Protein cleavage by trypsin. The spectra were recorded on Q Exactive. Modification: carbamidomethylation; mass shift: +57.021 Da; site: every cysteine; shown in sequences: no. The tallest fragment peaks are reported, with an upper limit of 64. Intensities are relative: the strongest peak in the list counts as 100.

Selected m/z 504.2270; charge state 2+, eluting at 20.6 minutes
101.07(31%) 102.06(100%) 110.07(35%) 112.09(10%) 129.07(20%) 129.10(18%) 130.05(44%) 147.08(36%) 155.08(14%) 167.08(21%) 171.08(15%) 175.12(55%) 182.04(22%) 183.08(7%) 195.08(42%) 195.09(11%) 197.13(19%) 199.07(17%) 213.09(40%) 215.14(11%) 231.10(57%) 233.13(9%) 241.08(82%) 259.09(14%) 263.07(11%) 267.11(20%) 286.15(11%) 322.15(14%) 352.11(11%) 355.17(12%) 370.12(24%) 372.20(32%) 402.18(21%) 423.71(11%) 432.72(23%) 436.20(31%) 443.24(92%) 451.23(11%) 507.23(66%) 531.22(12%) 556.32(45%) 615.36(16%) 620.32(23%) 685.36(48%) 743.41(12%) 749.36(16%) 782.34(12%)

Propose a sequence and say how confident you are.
{"EEELANM[Oxidation]R": "99%"}

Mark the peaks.
a(1) (102.06); imm. R-NH3 (112.09); y(1) (175.12); a(2) (231.10); b(2)-H2O (241.08); b(2) (259.09); y(2) (322.15); b(3)-H2O (370.12); y(3)-CH4SO (372.20); y(3) (436.20); y(4)-CH4SO (443.24); y(4) (507.23); y(5)-CH4SO (556.32); y(5) (620.32); y(6)-CH4SO (685.36); y(6) (749.36)

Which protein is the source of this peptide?
Biopolymer transport ExbB like protein (Synpcc7942_2429, Q31KG0), residues 99 to 106; the same sequence is also encoded elsewhere (other genes: 1).